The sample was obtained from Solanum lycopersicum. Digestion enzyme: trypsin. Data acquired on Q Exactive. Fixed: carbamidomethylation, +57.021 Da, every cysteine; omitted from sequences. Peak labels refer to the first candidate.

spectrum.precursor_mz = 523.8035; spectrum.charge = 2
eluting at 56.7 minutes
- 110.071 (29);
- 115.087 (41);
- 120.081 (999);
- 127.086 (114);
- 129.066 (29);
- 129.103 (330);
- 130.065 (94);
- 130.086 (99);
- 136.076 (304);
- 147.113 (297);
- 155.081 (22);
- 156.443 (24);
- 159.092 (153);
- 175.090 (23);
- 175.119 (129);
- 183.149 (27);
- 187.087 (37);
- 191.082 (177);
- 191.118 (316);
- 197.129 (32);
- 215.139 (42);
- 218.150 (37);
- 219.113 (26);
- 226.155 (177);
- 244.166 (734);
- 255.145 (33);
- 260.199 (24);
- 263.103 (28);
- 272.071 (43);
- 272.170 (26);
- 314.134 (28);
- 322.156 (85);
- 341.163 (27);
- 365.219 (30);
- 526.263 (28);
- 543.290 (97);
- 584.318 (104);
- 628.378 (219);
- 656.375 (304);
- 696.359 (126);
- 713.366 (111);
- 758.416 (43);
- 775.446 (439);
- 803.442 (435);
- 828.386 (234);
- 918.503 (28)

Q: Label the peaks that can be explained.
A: 120.08 -> immonium F, 129.10 -> y1-H2O, 130.09 -> y1-NH3, 147.11 -> y1, 226.16 -> y2-H2O, 244.17 -> y2, 526.26 -> b5-NH3, 543.29 -> b5, 628.38 -> a6, 656.38 -> b6, 775.45 -> a7, 803.44 -> b7

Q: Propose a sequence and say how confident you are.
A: RGELSIFPK (0.95)

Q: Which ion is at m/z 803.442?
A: m/z 803.442 is assigned as b7, that is, the first 7 residues (RGELSIF), charge 1+.